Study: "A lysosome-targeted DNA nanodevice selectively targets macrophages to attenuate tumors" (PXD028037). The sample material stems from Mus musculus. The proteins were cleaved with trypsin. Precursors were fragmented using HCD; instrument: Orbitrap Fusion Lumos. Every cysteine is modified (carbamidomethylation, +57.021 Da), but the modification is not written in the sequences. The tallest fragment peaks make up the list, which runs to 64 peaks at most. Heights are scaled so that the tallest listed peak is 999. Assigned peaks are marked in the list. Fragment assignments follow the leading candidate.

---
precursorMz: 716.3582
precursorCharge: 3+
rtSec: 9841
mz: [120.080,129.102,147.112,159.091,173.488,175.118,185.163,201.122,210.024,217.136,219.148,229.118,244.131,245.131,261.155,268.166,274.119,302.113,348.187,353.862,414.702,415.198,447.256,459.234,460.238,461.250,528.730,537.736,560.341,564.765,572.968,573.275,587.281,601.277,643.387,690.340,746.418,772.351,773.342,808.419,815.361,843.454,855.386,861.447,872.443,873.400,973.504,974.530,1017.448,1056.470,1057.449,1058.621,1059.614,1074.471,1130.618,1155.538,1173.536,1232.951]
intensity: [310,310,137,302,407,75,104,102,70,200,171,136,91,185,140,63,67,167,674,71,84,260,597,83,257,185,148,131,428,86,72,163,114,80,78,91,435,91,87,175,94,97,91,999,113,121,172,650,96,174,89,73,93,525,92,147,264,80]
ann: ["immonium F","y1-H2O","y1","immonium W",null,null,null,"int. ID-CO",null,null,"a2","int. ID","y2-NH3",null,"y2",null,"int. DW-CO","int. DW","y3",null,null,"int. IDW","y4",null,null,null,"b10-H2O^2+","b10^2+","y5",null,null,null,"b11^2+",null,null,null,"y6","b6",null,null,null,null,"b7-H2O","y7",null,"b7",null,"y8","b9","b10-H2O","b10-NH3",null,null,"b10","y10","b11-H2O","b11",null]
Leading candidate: VFN[Deamidated]HCLTGSGVIDWLVSNK, 90%
Elemental formula: C96H147N25O29S | Matched intensity: 71% | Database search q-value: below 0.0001 | Measured neutral mass: 2146.053 Da